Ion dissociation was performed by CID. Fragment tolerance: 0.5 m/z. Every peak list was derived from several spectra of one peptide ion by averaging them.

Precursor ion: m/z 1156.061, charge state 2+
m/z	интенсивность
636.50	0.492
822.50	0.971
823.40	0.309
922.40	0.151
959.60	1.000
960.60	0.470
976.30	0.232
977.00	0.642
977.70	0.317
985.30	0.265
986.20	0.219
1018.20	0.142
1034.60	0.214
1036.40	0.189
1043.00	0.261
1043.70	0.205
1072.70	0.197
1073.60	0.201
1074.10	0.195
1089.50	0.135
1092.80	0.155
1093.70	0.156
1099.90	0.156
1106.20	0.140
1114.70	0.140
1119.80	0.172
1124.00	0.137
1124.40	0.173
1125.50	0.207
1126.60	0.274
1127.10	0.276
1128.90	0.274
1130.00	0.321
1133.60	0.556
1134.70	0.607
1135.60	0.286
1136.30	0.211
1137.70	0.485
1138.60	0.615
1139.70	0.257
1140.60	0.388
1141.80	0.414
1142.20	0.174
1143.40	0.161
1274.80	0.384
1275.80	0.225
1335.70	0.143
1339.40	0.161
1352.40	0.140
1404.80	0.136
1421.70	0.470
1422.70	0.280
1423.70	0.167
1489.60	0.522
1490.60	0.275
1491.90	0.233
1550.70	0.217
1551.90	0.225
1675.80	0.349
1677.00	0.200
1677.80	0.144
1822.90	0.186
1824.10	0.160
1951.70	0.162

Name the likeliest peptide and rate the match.
1) LLDQYQEFDSLHWFQSVR [99%]

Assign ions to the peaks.
y5 at 636.50; y6 +W at 822.50; y7 +H at 959.60; y8 +L at 1072.70; y10 +DS at 1274.80; y11 +F at 1421.70; y12 +E at 1550.70; y16 2+ at 1043.00; y17 2+ +L at 1099.90; b12 at 1489.60; b13 +W at 1675.80; b14 +F at 1822.90; y11-NH3 at 1404.80; b11-NH3 at 1335.70; y6 isotope at 823.40; y7 isotope at 960.60; y10 isotope at 1275.80; y11 isotope at 1422.70; b12 isotope at 1490.60; b13 isotope at 1677.00; b14 isotope at 1824.10

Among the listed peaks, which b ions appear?
b12, b13 and b14.

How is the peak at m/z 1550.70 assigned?
m/z 1550.70 is due to y12, that is, the last 12 residues (EFDSLHWFQSVR), charge 1+.

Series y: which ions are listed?
y5, y6, y7, y8, y10, y11, y12, y16 and y17.